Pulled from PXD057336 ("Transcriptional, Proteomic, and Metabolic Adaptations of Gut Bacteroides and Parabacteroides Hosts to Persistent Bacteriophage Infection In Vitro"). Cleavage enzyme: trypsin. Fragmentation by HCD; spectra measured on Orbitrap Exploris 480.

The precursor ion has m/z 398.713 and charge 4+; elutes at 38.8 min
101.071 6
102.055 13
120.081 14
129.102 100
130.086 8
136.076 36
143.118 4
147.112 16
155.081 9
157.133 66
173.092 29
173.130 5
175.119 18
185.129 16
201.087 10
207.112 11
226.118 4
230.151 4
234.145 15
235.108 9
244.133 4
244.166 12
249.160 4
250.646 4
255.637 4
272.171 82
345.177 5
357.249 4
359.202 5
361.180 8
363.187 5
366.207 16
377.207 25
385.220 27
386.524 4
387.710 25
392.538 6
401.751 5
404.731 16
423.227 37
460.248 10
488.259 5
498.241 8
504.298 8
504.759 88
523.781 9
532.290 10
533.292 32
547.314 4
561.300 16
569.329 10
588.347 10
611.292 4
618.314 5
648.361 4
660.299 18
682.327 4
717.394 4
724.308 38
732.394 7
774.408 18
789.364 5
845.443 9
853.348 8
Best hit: TKQSTADKYPDLPK [90%]
Modified residues: none
Intensity explained: 21%
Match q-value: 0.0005
Measured neutral mass: 1590.823 Da
Order taken from the database: T1-K2, Q3-T5, D7-K8, P10-D11
Matched peaks:
y1-H2O: 129.102
imm. Y: 136.076
y1: 147.112
y2: 244.166
y5: 569.329
y9^2: 523.781
y1-NH3: 130.086
y6: 732.394
imm. Q: 101.071
y8^2: 488.259
y3: 357.249
b2: 230.151
Another precursor seems to contribute: ALYAGEKVADR [z=3] - y1 175.119, b2 185.129, y4 460.248, y5 588.347, y6 717.394, y7 774.408, y8 845.443